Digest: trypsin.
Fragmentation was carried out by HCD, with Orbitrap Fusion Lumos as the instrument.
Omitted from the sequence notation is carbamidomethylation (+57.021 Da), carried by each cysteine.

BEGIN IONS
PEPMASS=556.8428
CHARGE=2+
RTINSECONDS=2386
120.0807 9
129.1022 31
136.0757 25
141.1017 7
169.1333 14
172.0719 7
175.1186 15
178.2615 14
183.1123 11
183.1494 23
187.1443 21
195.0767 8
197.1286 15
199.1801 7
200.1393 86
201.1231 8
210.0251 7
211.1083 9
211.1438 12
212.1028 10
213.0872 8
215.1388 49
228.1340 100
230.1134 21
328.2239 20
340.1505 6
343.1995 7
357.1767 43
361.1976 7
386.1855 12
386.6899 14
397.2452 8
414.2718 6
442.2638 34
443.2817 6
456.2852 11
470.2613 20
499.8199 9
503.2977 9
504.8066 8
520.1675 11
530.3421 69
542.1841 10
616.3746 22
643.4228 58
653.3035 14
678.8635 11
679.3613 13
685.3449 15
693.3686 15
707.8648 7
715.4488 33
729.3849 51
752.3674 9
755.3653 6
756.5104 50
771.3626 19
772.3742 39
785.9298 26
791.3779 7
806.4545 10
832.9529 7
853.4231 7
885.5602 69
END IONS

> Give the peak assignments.
530.34: y5, 643.42: y6, 756.51: y7, 885.56: y8, 443.28: y8^2, 499.82: y9^2, 228.13: b2, 357.18: b3, 470.26: b4, 129.10: y1-18, 211.11: b2-17, 340.15: b3-17, 200.14: a2, 442.26: a4

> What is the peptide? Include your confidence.
NLELLGVARK
Chance of being right: 0.99

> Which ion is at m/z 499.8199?
Ion: y9^2. m/z: 499.8199. Corresponds to the last 9 residues (LELLGVARK), charge 2+.

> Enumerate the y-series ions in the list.
y5, y6, y7, y8 and y9.

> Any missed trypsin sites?
n = 1; after R9.